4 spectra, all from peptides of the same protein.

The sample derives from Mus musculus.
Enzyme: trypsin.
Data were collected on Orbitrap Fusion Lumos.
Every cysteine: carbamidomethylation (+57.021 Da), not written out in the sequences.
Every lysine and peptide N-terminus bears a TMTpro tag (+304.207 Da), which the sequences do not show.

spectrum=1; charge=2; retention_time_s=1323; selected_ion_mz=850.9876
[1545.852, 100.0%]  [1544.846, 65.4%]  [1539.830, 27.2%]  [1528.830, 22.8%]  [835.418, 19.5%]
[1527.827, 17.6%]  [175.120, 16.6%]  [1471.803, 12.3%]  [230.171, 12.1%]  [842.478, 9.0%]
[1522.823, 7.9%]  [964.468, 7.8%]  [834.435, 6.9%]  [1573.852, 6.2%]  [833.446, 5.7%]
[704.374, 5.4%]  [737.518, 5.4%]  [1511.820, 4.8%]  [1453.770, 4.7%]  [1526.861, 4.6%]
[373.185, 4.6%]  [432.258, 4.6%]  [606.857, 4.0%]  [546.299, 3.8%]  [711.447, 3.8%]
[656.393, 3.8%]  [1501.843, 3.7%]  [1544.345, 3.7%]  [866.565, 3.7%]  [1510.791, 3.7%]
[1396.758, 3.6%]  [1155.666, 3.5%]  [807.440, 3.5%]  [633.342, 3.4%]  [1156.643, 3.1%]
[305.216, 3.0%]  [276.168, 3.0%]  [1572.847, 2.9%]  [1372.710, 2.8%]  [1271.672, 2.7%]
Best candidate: KEMASGVNTR (confidence 0.99)
Marked peaks: y1 = 175.120, y2 = 276.168, whole tag = 305.216, y3-NH3 = 373.185, y5 = 546.299, b6^2 = 606.857, y6 = 633.342, b7^2 = 656.393, y7 = 704.374, b1 = 737.518, y8 = 835.418, precursor-NH3^2 = 842.478, b2 = 866.565, y9 = 964.468, b5 = 1155.666, b9 = 1526.861

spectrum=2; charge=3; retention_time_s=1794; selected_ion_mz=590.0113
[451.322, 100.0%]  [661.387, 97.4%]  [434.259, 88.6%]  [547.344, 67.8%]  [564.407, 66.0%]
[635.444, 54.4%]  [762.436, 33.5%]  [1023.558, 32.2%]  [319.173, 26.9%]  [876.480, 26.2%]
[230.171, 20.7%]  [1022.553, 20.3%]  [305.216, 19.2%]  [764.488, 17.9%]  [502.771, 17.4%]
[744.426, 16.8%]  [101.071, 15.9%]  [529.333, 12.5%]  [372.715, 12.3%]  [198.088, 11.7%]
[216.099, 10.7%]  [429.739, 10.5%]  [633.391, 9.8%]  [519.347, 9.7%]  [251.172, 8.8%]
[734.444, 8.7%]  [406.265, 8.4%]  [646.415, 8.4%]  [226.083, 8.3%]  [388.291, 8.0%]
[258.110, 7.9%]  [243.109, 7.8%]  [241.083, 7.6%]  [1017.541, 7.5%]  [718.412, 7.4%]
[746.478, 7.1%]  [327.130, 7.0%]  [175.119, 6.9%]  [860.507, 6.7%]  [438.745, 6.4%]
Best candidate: EINTNQEALK (confidence 0.99)
Marked peaks: imm Q = 101.071, NT-H2O internal = 198.088, NT internal = 216.099, NQ internal = 243.109, QE internal = 258.110, whole tag = 305.216, a1 = 406.265, b1 = 434.259, y1 = 451.322, a2 = 519.347, b2-H2O = 529.333, b2 = 547.344, y2 = 564.407, a3 = 633.391, y3 = 635.444, b3 = 661.387, a4 = 734.444, b4-H2O = 744.426, y4-H2O = 746.478, b4 = 762.436, y4 = 764.488, b5 = 876.480

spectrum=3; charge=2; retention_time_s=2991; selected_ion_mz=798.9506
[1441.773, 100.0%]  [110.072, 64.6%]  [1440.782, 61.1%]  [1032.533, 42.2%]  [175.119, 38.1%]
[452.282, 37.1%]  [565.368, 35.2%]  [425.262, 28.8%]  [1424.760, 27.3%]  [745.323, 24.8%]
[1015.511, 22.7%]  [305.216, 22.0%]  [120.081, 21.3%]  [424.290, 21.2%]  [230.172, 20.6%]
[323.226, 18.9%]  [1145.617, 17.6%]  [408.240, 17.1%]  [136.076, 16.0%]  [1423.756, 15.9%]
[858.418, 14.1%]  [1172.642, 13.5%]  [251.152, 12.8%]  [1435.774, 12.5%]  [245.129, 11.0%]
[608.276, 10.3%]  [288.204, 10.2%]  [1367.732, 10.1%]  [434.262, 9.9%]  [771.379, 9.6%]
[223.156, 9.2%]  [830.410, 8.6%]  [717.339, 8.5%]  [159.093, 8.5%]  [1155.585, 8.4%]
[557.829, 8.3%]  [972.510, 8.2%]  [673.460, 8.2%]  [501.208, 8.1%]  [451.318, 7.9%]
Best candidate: FLPFSFEHIR (confidence 0.99)
Marked peaks: imm H = 110.072, imm F = 120.081, y1 = 175.119, HI-CO internal = 223.156, PF internal = 245.129, HI internal = 251.152, y2 = 288.204, whole tag = 305.216, y3-NH3 = 408.240, a1 = 424.290, y3 = 425.262, b1 = 452.282, SFEH internal = 501.208, b2 = 565.368, PFSFE internal = 608.276, y6-NH3 = 771.379, y8-NH3 = 1015.511, y8 = 1032.533, y9 = 1145.617, b7 = 1172.642

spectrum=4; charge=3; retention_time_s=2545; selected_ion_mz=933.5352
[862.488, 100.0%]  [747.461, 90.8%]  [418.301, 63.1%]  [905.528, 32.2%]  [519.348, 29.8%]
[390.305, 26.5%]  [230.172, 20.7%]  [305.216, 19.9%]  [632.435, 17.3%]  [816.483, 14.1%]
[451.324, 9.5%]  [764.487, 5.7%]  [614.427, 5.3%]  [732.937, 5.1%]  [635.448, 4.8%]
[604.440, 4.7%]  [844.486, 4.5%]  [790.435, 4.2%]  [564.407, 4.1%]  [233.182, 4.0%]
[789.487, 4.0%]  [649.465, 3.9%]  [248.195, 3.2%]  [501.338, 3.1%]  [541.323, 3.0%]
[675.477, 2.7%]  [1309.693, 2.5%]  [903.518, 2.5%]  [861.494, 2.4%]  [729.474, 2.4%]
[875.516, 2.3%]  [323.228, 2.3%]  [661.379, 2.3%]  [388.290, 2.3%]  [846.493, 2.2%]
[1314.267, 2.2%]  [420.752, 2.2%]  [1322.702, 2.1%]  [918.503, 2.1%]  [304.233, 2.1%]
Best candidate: IENELKEINTNQEALK (confidence 0.90)
Marked peaks: whole tag = 305.216, a1 = 390.305, b1 = 418.301, y1 = 451.324, a2 = 519.348, y2 = 564.407, y3 = 635.448, b3 = 661.379, b7^2 = 732.937, y4-NH3 = 747.461, y4 = 764.487, b8^2 = 789.487, b4 = 790.435, b9^2 = 846.493, y5-NH3 = 875.516, b5 = 903.518

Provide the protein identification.
V-type proton ATPase 116 kDa subunit a 1 (Atp6v0a1, Q9Z1G4).

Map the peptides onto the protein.
IENELKEINTNQEALK (104-119), EINTNQEALK (110-119), KEMASGVNTR (262-271), FLPFSFEHIR (824-833).

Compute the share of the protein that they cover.
A total of 36 of 839 residues (4%).